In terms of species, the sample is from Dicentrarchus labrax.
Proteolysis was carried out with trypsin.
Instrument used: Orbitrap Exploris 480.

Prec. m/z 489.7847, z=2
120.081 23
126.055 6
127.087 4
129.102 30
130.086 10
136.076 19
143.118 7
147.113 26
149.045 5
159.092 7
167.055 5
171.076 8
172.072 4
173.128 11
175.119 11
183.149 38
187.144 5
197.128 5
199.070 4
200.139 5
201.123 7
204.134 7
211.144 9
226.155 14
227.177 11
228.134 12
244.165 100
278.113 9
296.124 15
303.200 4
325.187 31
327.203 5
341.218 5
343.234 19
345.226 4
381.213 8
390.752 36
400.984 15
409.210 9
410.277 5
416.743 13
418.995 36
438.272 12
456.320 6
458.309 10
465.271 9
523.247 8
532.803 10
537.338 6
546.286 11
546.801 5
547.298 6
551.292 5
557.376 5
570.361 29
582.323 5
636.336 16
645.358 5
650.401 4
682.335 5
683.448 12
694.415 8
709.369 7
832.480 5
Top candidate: [Gln->pyro-Glu]-QSPINIVPK (0.99)
Modified residues: cyclisation to pyroglutamate on the N-terminus; Mass error: +0.3 ppm; Bond coverage: 7 of 8; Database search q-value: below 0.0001; From protein: Carbonic anhydrase (cahz, A0A8P4KG53); Position in protein: 28-36; Taxon: Dicentrarchus labrax; Neutral mass: 977.555 Da
Fragment assignments: 147.113 y1+; 244.165 y2+; 343.234 y3+; 456.320 y4+; 570.361 y5+; 683.448 y6+; 390.752 y7++; 199.070 b2+; 296.124 b3+; 409.210 b4+; 523.247 b5+; 636.336 b6+; 129.102 y1-H2O+; 130.086 y1-NH3+; 226.155 y2-H2O+; 278.113 b3-H2O+; 171.076 a2+; 381.213 a4+; 325.187 internal-PIN; 327.203 internal-NIV; 341.218 internal-INI; 438.272 internal-PINI; 537.338 internal-PINIV